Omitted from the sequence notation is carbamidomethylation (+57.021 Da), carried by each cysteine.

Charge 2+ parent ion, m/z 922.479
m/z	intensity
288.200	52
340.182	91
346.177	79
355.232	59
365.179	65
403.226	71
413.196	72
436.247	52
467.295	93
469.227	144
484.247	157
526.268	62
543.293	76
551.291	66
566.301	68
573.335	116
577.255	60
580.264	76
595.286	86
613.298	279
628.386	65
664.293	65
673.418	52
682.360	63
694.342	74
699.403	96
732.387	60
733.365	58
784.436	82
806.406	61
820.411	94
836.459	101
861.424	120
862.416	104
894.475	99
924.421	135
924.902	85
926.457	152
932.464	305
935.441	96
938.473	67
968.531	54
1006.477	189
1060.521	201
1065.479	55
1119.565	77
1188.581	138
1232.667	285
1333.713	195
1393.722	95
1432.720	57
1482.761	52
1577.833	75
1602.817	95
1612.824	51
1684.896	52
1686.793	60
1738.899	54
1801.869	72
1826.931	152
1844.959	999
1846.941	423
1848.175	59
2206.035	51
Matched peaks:
288.200  y2 +LR
403.226  y3 +D
573.335  y5 +GL
733.365  y6 +C
861.424  y7 +Q
932.464  y8 +A
1060.521  y9 +Q
1188.581  y10 +Q
1432.720  y12 +ML
1602.817  y14 +LG
355.232  b3 +LQL
543.293  b5 +GM
784.436  b7 +LQ
526.268  b5-NH3
894.475  b8-H2O
Peptide matches: {"LQLGMLQQAQCGLDLR": 0.99}
Theoretical neutral mass: 1842.9444 Da; Matched intensity: 21%; Bond coverage: 12 of 15; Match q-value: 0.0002; Protein's organism: Homo sapiens; Neutral mass: 1842.943 Da; Stretches of unproven order: L1-Q2, G12-L13, L15-R16

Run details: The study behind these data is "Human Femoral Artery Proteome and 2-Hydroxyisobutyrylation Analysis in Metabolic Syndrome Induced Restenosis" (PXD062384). This sample is of Homo sapiens origin. The peptides result from digestion with trypsin. For these measurements the instrument was timsTOF Pro. Fragment m/z values are singly charged equivalents where a charge could be assigned, and as recorded otherwise.